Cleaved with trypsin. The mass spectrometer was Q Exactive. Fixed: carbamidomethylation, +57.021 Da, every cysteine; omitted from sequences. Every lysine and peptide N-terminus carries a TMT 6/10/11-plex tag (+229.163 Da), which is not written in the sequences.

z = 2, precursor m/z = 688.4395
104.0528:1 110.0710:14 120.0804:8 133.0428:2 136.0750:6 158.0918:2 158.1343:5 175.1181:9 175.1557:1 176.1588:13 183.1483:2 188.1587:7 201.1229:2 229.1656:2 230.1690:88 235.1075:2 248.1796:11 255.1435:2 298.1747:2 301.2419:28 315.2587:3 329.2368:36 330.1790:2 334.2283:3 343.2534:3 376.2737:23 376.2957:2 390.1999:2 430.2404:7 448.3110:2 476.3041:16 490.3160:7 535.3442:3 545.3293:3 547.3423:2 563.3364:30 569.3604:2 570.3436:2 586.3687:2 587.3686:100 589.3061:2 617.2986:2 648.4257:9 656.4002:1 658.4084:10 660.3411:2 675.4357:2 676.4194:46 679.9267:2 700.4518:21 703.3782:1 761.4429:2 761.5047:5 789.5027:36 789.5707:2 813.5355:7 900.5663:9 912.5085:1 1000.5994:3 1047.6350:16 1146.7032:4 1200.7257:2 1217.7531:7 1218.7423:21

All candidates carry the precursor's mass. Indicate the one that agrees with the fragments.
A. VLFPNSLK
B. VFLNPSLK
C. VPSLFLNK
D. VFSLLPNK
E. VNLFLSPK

Choose D, VFSLLPNK.

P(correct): 99%
What each peak is: 376.2737: y1, 490.3160: y2, 587.3686: y3, 700.4518: y4, 813.5355: y5, 900.5663: y6, 1047.6350: y7, 329.2368: b1, 476.3041: b2, 563.3364: b3, 676.4194: b4, 789.5027: b5, 1000.5994: b7, 569.3604: y3-H2O, 570.3436: y3-NH3, 545.3293: b3-H2O, 658.4084: b4-H2O, 301.2419: a1, 448.3110: a2, 535.3442: a3, 648.4257: a4, 761.5047: a5, 679.9267: precursor-NH3++, 201.1229: internal-SL, 235.1075: internal-FS, 120.0804: immonium F, 230.1690: cleaved tag